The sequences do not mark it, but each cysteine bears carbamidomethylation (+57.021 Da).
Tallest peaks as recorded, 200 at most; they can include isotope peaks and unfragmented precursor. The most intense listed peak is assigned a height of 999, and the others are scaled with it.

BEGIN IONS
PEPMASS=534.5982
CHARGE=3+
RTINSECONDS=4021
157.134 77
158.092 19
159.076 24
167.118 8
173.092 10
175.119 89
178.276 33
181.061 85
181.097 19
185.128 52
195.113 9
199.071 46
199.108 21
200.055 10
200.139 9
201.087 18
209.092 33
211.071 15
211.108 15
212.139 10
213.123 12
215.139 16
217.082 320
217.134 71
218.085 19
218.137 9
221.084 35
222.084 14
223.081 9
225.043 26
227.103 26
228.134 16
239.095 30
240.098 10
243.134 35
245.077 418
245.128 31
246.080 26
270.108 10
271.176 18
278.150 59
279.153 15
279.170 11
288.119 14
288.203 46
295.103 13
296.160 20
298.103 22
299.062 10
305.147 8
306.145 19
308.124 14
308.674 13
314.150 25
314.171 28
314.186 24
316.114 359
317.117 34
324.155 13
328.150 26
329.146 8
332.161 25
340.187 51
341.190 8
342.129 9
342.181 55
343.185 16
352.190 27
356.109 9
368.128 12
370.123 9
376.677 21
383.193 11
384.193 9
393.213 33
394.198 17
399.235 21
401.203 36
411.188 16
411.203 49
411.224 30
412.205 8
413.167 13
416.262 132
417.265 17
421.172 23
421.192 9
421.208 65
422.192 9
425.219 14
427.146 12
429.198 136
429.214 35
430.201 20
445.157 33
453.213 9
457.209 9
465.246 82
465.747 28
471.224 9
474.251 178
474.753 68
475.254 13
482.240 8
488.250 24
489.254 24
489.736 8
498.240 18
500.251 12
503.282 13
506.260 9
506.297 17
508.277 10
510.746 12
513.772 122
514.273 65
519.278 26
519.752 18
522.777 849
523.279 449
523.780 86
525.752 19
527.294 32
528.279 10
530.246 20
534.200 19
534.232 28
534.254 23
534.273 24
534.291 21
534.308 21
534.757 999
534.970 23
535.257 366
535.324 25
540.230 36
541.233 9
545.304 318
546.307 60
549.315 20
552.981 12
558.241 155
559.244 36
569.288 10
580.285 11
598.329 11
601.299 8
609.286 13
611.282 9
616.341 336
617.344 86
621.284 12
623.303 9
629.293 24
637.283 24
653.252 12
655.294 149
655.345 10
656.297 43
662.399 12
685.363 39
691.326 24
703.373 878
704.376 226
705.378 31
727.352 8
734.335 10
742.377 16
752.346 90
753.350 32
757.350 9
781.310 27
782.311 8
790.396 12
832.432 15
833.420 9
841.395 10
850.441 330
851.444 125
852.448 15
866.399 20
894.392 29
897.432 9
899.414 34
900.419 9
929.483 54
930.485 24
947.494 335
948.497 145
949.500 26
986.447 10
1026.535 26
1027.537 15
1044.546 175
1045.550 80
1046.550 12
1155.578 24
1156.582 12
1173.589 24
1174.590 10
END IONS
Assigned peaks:
157.134: int AI-CO
158.092: y1-NH3
159.076: int SA
167.118: int PP-CO
173.092: int EA-CO
175.119: y1
185.128: int AI
195.113: int PP
199.108: int EP-CO
201.087: int EA
209.092: int EP-H2O
215.139: int IE-CO
217.082: a2
217.134: int PF-CO
218.085: a2 M+1
218.137: int PF-CO M+1
227.103: int EP
243.134: int IE
245.077: b2
245.128: int PF
246.080: b2 M+1
271.176: y2-NH3
288.119: a3
288.203: y2
296.160: int EAI-H2O
298.103: b3-H2O
306.145: int FSA
308.674: y5 2+
314.150: int PFS-H2O
314.171: int EAI
316.114: b3
317.117: b3 M+1
324.155: int EPP
329.146: int AEQ
332.161: int PFS
340.187: int IEP
341.190: int IEP M+1
342.181: int PPF
343.185: int PPF M+1
352.190: y6 2+
399.235: y3-NH3
401.203: a4
411.188: b4-H2O
411.224: int AIEP
416.262: y3
417.265: y3 M+1
429.198: b4
429.214: int PPFS
430.201: b4 M+1
465.246: y8-H2O 2+
465.747: y8-H2O 2+ M+1
471.224: int EPPF
474.251: y8 2+
474.753: y8 2+ M+1
475.254: y8 2+ M+2
500.251: int PPFSA
513.772: y9-H2O 2+
514.273: y9-H2O 2+ M+1
522.777: y9 2+
523.279: y9 2+ M+1
523.780: y9 2+ M+2
527.294: y4-H2O
528.279: y4-NH3
530.246: a5
540.230: b5-H2O
541.233: b5-H2O M+1
545.304: y4
546.307: y4 M+1
558.241: b5
559.244: b5 M+1
598.329: y5-H2O
616.341: y5
617.344: y5 M+1
629.293: int PPFSAE
637.283: b6-H2O
655.294: b6
656.297: b6 M+1
685.363: y6-H2O
703.373: y6
704.376: y6 M+1
705.378: y6 M+2
734.335: b7-H2O
752.346: b7
753.350: b7 M+1
832.432: y7-H2O
833.420: y7-NH3
850.441: y7
851.444: y7 M+1
852.448: y7 M+2
899.414: b8
900.419: b8 M+1
929.483: y8-H2O
930.485: y8-H2O M+1
947.494: y8
948.497: y8 M+1
949.500: y8 M+2
986.447: b9
1026.535: y9-H2O
1027.537: y9-H2O M+1
1044.546: y9
1045.550: y9 M+1
1046.550: y9 M+2
1155.578: y10-H2O
1156.582: y10-H2O M+1
1173.589: y10
1174.590: y10 M+1
Assignment: DEAIEPPFSAEQLR 99%
Modifications: none; Molecular formula: C70H108N18O25; Calculated monoisotopic mass: 1600.7733 Da; Error: -0.3 ppm; Matched intensity: 74%; Protein match: DNA replication licensing factor MCM6 (MCM6, P53091); Location: 739-752; Taxon: Saccharomyces cerevisiae; Neutral mass: 1600.773 Da; Order not fixed by the main ion series: D1-E2

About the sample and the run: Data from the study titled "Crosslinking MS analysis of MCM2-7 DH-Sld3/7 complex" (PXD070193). Sample organism: Saccharomyces cerevisiae. Experimental condition: run type: fraction series; material: purified MCM2-7 double hexamer-Sld3/Sld7 protein complex; treatment: BS3 crosslinking; dose: 5 mM BS3; extract: tryptic peptides, size exclusion enriched crosslinked peptides; fraction: SEC fraction 10. enzyme=trypsin. Instrument = Orbitrap Fusion Lumos.